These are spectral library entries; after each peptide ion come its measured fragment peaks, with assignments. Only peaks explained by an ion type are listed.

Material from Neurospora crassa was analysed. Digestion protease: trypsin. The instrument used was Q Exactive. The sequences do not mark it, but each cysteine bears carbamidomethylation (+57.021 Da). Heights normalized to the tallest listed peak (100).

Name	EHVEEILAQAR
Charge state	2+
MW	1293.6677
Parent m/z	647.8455
101.072;12 <imm. Q>, 110.072;55 <imm. H>, 175.120;45 <y1>, 239.114;9 <a2>,
249.099;100 <b2-18>, 267.109;83 <b2>, 348.167;20 <b3-18>, 366.177;28 <b3>,
445.253;17 <y4>, 477.209;11 <b4-18>, 558.336;21 <y5>, 671.423;24 <y6>,
800.465;28 <y7>, 929.507;64 <y8>, 1028.578;60 <y9>
$$$$
Assignment confidence: probable, 90%

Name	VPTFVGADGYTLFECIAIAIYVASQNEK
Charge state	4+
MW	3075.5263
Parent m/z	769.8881
120.081;67 <imm. F>, 129.103;17 <y1-18>, 133.043;17 <imm. C(cam)>, 136.076;100 <imm. Y>,
157.134;12 <internal IA-28>, 185.129;15 <internal IA>, 216.098;10 <internal SQ>, 235.146;15 <internal YV-28>,
246.128;11 <internal CI-28>, 263.139;9 <internal YV>, 274.122;11 <internal CI>, 277.119;15 <internal FE>,
345.160;14 <internal CIA>, 373.174;8 <y3-17>, 390.200;23 <y3>, 437.149;13 <internal FEC>,
445.247;24 <b4>, 501.232;11 <y4-17>, 544.319;16 <b5>, 605.290;53 <y5>,
659.303;9 <y6-17>, 676.328;71 <y6>, 775.392;38 <y7>, 787.394;9 <b8>,
844.422;17 <b9>, 938.462;38 <y8>, 1007.481;9 <b10>, 1051.537;13 <y9>,
1090.522;22 <b11-18>, 1122.595;14 <y10>, 1221.597;11 <b12>, 1306.687;13 <y12>
$$$$
Assignment confidence: secure, 99%

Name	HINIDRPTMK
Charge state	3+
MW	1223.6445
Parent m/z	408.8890
104.054;11 <imm. M>, 110.072;100 <imm. H>, 112.088;11 <imm. R-17>, 129.103;50 <y1-18>,
130.087;34 <y1-17>, 147.113;21 <y1>, 171.113;6 <internal PT-28>, 199.108;3 <internal PT>,
223.156;56 <a2>, 251.150;21 <b2>, 347.181;7 <b3-18>, 375.207;4 <b6^2>,
474.262;13 <b8^2>, 747.378;6 <y6>
$$$$
Assignment confidence: secure, 99%